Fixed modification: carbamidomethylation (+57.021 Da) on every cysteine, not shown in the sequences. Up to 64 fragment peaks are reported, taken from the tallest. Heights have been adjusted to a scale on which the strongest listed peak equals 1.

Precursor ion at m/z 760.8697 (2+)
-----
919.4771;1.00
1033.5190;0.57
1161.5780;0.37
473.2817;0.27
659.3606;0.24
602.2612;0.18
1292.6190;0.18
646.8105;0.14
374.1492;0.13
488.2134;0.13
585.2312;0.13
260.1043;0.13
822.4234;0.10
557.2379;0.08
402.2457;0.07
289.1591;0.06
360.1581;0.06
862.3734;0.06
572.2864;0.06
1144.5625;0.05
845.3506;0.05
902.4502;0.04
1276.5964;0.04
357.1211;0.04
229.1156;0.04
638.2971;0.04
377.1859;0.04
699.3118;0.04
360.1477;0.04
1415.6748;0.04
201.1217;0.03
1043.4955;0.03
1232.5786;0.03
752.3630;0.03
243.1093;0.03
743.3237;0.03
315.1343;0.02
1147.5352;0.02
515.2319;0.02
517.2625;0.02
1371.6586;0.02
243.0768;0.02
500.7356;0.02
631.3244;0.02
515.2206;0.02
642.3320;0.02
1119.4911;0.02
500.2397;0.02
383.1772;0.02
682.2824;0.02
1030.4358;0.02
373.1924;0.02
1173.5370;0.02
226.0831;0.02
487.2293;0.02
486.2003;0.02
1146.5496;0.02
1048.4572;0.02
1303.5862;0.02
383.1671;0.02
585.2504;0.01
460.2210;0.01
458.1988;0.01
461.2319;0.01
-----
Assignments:
m/z 289.16: y2
m/z 402.25: y3
m/z 473.28: y4
m/z 659.36: y5
m/z 822.42: y6
m/z 919.48: y7
m/z 1033.52: y8
m/z 517.26: y8(2+)
m/z 1161.58: y9
m/z 1292.62: y10
m/z 646.81: y10(2+)
m/z 229.12: b2
m/z 360.16: b3
m/z 488.21: b4
m/z 602.26: b5
m/z 699.31: b6
m/z 862.37: b7
m/z 1048.46: b8
m/z 1119.49: b9
m/z 1232.58: b10
m/z 642.33: y5-17
m/z 902.45: y7-17
m/z 638.30: y10-17(2+)
m/z 585.23: b5-17
m/z 682.28: b6-17
m/z 845.35: b7-17
m/z 1030.44: b8-18
m/z 201.12: a2
m/z 460.22: a4
m/z 243.11: QN internal
m/z 260.10: MQ internal
m/z 373.19: IMQ internal
m/z 374.15: MQN internal
m/z 487.23: IMQN internal
m/z 631.32: PYWAI internal
Top candidate: DIMQNPYWAINR [near certain]
Share of listed intensity explained: 84% | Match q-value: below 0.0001 | Species: Flavobacterium johnsoniae | Observed mass: 1519.725 Da

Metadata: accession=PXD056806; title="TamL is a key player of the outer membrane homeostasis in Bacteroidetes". The material is from Flavobacterium johnsoniae. The study asks what the TamA-like lipoprotein TamL does in the Bacteroidota Flavobacterium johnsoniae, using an IPTG-controlled TamL depletion strain. Cells were grown with IPTG (TamL expressed) or without it (TamL depleted), and outer membrane fractions and outer membrane vesicles were compared by label-free proteomics, with lipidomics and pull-downs as further analyses. Recorded for this sample: medium: CYE medium. For digestion, trypsin was used. Spectra were acquired on timsTOF Pro.